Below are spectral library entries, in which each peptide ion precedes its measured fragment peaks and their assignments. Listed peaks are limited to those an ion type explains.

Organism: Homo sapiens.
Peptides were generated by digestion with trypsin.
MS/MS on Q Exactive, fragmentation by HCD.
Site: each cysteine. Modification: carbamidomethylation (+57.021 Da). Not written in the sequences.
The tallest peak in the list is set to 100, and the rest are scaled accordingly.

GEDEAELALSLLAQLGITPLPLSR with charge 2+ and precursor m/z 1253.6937
175.119	14	y1
187.071	9	b2
245.077	11	int. ED
262.151	11	y2
302.098	10	b3
314.171	5	int. AEL
316.114	11	int. DEA
431.142	4	b4
455.265	6	y4-17
472.289	56	y4
502.178	4	b5
631.226	5	b6
682.427	73	y6
744.304	16	b7
783.472	100	y7
797.326	6	b8-18
815.343	22	b8
896.558	16	y8
928.423	6	b9
953.578	73	y9
997.444	5	b10-18
1015.460	4	b10
1066.661	35	y10
1110.536	5	b11-18
1128.531	4	b11
1177.689	5	y11-17
1194.724	22	y11
1265.760	44	y12
1378.839	24	y13
1491.939	5	y14
1578.964	17	y15
1692.031	5	y16
1763.063	4	y17
P(correct): 99%

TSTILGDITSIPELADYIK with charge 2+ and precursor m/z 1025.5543
129.102	29	y1-18
147.113	17	y1
215.140	22	int. TI
227.103	17	int. PE
272.125	80	b3-18
286.138	17	int. LGD
290.135	22	b3
340.188	16	int. IPE
385.207	59	b4-18
403.217	22	b4
526.253	24	int. PELAD
538.287	15	y4
948.505	100	y8
1061.589	17	y9
1148.624	36	y10
P(correct): 99%